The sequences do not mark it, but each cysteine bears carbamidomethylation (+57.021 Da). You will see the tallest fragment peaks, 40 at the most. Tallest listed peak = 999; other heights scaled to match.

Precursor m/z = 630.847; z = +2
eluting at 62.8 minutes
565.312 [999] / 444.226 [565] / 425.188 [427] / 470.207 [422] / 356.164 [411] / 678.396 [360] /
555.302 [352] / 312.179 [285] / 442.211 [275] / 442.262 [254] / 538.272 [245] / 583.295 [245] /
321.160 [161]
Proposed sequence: [-17.0265]-QLMNILGAVYR
P(correct): 0.90
Competing matches: nothing close
Modifications: cyclisation to pyroglutamate on the N-terminus | Chemical formula: C57H93N15O15S | Share of listed intensity explained: 64% | Bond coverage: 4 of 10 | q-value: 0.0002 | Measured neutral mass: 1259.679 Da | Order taken from the database: Q1-M3, G7-R11
Explained peaks:
321.160 → y(2)-NH3+
356.164 → b(3)+
442.211 → a(4)+
470.207 → b(4)+
555.302 → a(5)+
565.312 → y(5)+
583.295 → b(5)+
678.396 → y(6)+

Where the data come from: Sampled organism(s): Hordeum vulgare. Formaldehyde-fixed flow-sorted chromosomes were decrosslinked by heat, DNA digested by nuclease, proteins digested with trypsin in-gel or in-solution, peptides fractionated by SCX or reversed-phase microgradient, then nanoLC-MS/MS on a maXis UHR-Q-TOF, top-5 data-dependent CID. The sample: strain: Morex. Protein cleavage by trypsin. Spectrometer: maXis.